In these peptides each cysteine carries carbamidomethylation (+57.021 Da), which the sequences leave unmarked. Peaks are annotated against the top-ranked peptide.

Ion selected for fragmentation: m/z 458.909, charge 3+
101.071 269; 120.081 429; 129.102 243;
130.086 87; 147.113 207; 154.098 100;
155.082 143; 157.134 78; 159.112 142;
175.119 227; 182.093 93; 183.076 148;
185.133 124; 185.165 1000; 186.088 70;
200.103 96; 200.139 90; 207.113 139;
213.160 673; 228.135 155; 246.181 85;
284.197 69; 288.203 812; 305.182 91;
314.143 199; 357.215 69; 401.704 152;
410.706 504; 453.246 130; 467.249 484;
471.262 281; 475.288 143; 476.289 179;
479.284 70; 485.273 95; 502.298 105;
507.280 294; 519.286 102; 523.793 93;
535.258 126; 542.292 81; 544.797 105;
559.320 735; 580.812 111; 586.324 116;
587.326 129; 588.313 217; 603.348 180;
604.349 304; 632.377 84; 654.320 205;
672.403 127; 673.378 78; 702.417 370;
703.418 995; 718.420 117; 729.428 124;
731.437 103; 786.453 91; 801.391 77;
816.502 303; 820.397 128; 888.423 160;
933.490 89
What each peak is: 175.12 (y1 +R); 288.20 (y2 +L); 471.26 (y8(2+)); 544.80 (y9(2+) +F); 588.31 (y10(2+) +S); 200.10 (b2 +QA); 182.09 (b2-H2O); 183.08 (b2-NH3); 535.26 (b10-H2O(2+)); 101.07 (a1); 120.08 (Imm-F)
Ranking:
1. QASFGVRPEDLR [90%]
Formula: C59H95N19O19; Theoretical neutral mass: 1373.7052 Da; Share of listed intensity explained: 21%; Bond coverage: 5 of 11; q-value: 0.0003
Looks chimeric with: RVNHPSEILNIGQQVK (4+), giving 147.11 (y1); 246.18 (y2); 502.30 (y4); 507.28 (b4); 559.32 (y5); 672.40 (y6); 786.45 (y7); 933.49 (b8)

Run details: FASP (pure cultures, matrix 1) or S-Trap (matrices 2, 3) lysis and tryptic digestion, C18 desalting; peptides mixed at defined ratios; 1 µg on 75 cm C18 nanoLC, 140 min gradient, Orbitrap Exploris 480 DDA top15. enzyme=trypsin. Instrument: Orbitrap Exploris 480, HCD.